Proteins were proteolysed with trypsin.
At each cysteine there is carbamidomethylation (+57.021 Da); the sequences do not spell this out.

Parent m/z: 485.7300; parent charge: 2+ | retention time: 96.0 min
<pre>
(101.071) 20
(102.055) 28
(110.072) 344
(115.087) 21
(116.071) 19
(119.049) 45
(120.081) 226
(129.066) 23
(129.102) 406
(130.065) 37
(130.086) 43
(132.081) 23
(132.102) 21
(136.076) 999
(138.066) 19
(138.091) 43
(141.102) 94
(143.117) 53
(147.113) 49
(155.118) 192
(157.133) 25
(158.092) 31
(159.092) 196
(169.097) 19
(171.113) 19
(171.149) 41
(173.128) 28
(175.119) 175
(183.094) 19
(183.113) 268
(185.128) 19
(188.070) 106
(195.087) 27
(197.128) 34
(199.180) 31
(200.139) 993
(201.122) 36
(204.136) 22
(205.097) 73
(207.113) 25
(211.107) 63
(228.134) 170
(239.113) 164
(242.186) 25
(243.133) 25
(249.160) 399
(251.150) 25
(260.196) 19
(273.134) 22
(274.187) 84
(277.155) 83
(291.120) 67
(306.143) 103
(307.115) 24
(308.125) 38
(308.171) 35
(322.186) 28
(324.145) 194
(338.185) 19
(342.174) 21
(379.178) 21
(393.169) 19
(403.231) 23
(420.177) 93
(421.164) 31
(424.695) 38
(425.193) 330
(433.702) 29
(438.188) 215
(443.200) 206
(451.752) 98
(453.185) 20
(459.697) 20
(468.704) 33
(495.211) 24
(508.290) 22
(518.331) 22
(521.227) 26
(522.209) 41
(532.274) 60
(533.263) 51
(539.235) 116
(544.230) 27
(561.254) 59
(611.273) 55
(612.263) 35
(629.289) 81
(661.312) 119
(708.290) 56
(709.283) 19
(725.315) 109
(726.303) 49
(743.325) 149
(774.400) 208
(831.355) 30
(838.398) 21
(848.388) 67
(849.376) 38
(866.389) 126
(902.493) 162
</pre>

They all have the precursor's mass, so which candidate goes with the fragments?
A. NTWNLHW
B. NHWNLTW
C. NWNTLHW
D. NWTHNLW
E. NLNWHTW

E; NLNWHTW. Matched b and y ion counts: 1 for A, 4 for B, 1 for C, 2 for D and 7 for E.

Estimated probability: 0.98
Annotated peaks:
  200.139 a(2)
  110.072 immonium H
  425.193 y(3)-H2O
  438.188 internal NWH
  443.200 y(3)
  159.092 immonium W
  228.134 b(2)
  743.325 y(5)
  539.235 internal NWHT
  725.315 y(5)-H2O
  306.143 y(2)
  629.289 y(4)
  205.097 y(1)
  211.107 b(2)-NH3
  611.273 y(4)-H2O
  726.303 y(5)-NH3
  342.174 b(3)
  838.398 y(6)-H2O